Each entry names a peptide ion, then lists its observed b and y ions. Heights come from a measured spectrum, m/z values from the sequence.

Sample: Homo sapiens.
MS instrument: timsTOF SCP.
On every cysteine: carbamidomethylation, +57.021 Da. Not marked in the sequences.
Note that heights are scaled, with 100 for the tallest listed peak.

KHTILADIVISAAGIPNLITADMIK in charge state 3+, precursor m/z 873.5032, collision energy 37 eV
[480.293,40] b4
[552.842,60] b10^2
[558.310,100] y10^2
[577.301,54] y5
[631.877,74] b12^2
[667.396,22] b13^2
[678.349,58] y6
[695.906,45] b14^2
[752.448,88] b15^2
[791.433,54] y7
[800.975,65] b16^2
[1018.560,19] y9
[1115.613,40] y10
[1285.718,28] y12
[1356.755,47] y13

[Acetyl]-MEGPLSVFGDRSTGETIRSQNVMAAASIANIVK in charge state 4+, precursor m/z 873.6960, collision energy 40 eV
[303.101,69] b2
[360.122,100] b3
[443.771,81] y9^2
[457.175,32] b4
[473.308,42] y4
[479.290,89] y10^2
[544.345,47] y5
[544.810,62] y11^2
[570.259,54] b5
[657.291,57] b6
[657.429,46] y6
[744.461,88] y7
[756.360,27] b7
[815.499,74] y8
[886.536,34] y9
[957.573,45] y10
[988.481,60] b18^2
[1037.060,58] y20^2
[1088.613,28] y11
[1153.047,40] b21^2
[1339.139,25] b25^2

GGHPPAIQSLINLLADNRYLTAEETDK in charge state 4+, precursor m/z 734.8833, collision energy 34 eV
[363.187,29] y3
[423.217,83] b9^2
[446.215,45] b5
[479.759,79] b10^2
[492.230,30] y4
[517.252,78] b6
[536.301,73] b11^2
[593.322,51] b12^2
[621.273,50] y5
[630.336,21] b7
[649.864,55] b13^2
[670.328,65] y11^2
[727.842,71] y12^2
[758.394,63] b8
[763.360,27] y13^2
[793.357,13] y7
[819.902,84] y14^2
[845.426,40] b9
[876.444,44] y15^2
[933.466,46] y16^2
[958.510,43] b10
[990.008,100] y17^2
[1016.042,43] b19^2
[1185.637,73] b12
[1339.649,6] y11